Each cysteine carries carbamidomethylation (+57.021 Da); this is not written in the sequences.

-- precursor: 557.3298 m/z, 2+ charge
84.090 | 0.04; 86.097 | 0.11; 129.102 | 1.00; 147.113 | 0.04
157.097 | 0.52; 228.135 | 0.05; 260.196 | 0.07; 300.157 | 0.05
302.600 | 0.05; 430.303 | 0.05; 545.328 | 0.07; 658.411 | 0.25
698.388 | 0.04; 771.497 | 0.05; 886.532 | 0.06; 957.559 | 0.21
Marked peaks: y1 +K (147.113) | y2 +L (260.196) | y4 +AV (430.303) | y5 +D (545.328) | y6 +L (658.411) | y7 +L (771.497) | y8 +D (886.532) | y9 +A (957.559) | b2 +GV (157.097) | b3 +A (228.135) | a2 (129.102) | int ADL (300.157) | L/I immonium (86.097)
Putative IDs:
- GVADLLDAVLK, 0.99
PTMs: none
Chemical formula: C50H88N12O16
Error: +0.8 ppm
Matched intensity: 95%
Bonds covered: 8 of 10
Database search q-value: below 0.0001
Protein match: GTPase Der (der, A0A4Y4BCM1)
Observed mass: 1112.645 Da

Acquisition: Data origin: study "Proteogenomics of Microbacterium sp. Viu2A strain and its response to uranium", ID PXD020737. The sample was taken from Microbacterium sp. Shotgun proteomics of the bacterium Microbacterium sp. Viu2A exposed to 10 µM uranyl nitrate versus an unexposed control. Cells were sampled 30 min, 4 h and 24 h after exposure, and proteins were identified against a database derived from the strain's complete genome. Digestion was done with trypsin. Instrument: Q Exactive HF.